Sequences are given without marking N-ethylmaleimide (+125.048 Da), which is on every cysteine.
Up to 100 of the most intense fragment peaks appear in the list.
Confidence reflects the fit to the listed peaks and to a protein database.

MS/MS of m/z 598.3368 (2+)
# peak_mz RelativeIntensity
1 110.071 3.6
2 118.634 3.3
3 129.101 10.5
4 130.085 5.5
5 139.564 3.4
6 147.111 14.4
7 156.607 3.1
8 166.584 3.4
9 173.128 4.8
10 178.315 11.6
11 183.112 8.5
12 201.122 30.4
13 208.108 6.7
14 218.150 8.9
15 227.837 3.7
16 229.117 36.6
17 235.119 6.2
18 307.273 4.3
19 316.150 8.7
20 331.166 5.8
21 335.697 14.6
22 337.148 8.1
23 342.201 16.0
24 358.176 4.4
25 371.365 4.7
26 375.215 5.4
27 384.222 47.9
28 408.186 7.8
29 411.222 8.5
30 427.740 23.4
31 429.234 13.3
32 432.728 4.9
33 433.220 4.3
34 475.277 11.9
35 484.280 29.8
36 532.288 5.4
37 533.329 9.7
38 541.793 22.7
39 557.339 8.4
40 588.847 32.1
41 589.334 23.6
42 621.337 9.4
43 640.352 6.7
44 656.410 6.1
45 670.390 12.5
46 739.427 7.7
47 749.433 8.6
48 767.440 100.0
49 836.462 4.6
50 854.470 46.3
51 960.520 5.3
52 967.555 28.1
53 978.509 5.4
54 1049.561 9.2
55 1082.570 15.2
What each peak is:
110.07  imm(H)
129.10  y1-H2O+
130.09  y1-NH3+
147.11  y1+
201.12  a2+
218.15  y2+
229.12  b2+
235.12  internal PH
316.15  internal DLS
335.70  y6++
342.20  b3+
375.22  y7-H2O++
384.22  y7++
411.22  b4-H2O+
427.74  y8++
429.23  b4+
433.22  b8++
475.28  y9-H2O++
484.28  y9++
533.33  y5+
541.79  y10++
589.33  parent-H2O++
621.34  internal PHTTLA
670.39  y6+
749.43  y7-H2O+
767.44  y7+
836.46  y8-H2O+
854.47  y8+
960.52  b9-H2O+
967.56  y9+
1049.56  b10+
1082.57  y10+
Best match: LDLSPHTTLAK - 0.99
Mods: none
Formula: C53H90N14O17
Mass error: -1.5 ppm
Intensity explained: 79%
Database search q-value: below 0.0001

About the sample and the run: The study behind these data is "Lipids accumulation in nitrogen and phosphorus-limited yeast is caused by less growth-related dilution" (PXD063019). The study's record names Yarrowia lipolytica and Rhodotorula toruloides. Experimental condition: strain: IFO0880; material: cells; method: label-free data-dependent acquisition, Orbitrap Fusion Lumos. Protease: trypsin. Precursor fragmentation: HCD.